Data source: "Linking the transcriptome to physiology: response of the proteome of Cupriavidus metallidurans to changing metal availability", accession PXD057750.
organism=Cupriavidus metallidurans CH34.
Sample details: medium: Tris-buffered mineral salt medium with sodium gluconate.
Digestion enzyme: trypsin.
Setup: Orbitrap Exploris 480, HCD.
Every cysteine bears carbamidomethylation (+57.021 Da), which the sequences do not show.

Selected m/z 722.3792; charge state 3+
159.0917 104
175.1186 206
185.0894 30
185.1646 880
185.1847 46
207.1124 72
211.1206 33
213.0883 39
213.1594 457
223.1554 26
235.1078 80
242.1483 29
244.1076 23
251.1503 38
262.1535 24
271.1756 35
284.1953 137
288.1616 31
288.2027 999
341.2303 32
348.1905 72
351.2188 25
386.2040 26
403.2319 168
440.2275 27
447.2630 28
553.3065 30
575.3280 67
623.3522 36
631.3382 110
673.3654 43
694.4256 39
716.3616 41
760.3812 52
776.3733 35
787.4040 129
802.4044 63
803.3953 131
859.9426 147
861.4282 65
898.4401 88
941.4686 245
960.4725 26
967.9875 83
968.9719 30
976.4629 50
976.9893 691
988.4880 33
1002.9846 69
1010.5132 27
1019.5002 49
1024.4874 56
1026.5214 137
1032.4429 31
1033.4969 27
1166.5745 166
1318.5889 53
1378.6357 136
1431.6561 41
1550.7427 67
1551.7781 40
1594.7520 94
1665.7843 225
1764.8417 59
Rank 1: IVAYLARPDFGTTELDDIR
Reliability: 99%
Calculated monoisotopic mass: 2164.1164 Da | Mass error: -0.3 ppm | Explained intensity: 73% | Cleavages seen: 14 of 18 | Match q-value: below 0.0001 | Protein: Short-chain alcohol dehydrogenases SDR (Rmet_1035, Q1LPK5) | Organism: Cupriavidus metallidurans | Order not fixed by the main ion series: A6-R7, P8-D9, G11-T12, L15-D16
Explained peaks: 175.1186 [y1], 185.1646 [a2], 207.1124 [internal AY-CO], 213.0883 [internal PD], 213.1594 [b2], 235.1078 [internal AY], 271.1756 [y2-NH3], 284.1953 [b3], 288.2027 [y2], 341.2303 [internal LAR], 348.1905 [internal AYL], 386.2040 [y3-NH3], 403.2319 [y3], 440.2275 [internal ARPD], 447.2630 [b4], 631.3382 [y5], 760.3812 [y6], 803.3953 [y14²⁺], 859.9426 [y15²⁺], 861.4282 [y7], 941.4686 [y16²⁺], 967.9875 [y17-H2O²⁺], 976.9893 [y17²⁺], 1019.5002 [y9], 1026.5214 [y18²⁺], 1166.5745 [y10], 1378.6357 [y12]